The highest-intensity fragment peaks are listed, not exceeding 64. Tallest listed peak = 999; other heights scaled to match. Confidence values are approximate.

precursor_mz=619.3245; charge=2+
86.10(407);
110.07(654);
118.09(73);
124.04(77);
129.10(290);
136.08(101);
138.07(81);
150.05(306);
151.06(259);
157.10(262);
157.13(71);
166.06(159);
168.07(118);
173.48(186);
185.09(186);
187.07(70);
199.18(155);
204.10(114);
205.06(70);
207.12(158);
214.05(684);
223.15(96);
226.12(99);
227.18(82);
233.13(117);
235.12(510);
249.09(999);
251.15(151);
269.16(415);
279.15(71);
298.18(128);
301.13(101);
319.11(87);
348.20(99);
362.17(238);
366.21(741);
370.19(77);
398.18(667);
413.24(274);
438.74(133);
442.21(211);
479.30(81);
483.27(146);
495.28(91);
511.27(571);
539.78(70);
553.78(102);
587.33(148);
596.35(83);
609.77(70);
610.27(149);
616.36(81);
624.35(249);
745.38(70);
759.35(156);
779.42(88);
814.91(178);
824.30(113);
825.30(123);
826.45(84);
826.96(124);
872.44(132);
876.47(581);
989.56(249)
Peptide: TM(+15.99)LPYHIPHL (near certain)
PTMs: oxidation on M2; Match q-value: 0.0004; Source protein: E3 ubiquitin-protein ligase listerin (LTN1, O94822); Protein positions: 1554-1563; Order taken from the database: T1-M2
Marked peaks:
imm L/I 86.10
imm H 110.07
imm Y 136.08
b2-CH4SO 185.09
b2 249.09
y2-H2O 251.15
y2 269.16
b3-CH4SO 298.18
y3-H2O 348.20
b3 362.17
y3 366.21
int(PYH) 398.18
y7++ 438.74
y4 479.30
y8++ 495.28
int(LPYH) 511.27
b9++ 553.78
parent-CH4SO++ 587.33
y5 616.36
int(PYHIPH) 745.38
b6 759.35
y6 779.42
b7 872.44
y7 876.47
y8 989.56

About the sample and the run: Derived from Homo sapiens. The sample: run type: fraction series; strain: SK-N-MC expressing HLA-A*02:01; material: cells; health: Ewing sarcoma; treatment: interferon gamma; dose: 100 IU/mL; time: 24 h; extract: HLA class I peptides (bb7.2 immunoprecipitation); fraction: 8. Sample preparation did not include digestion with a protease. Spectra were acquired by HCD fragmentation; the instrument was Orbitrap Fusion.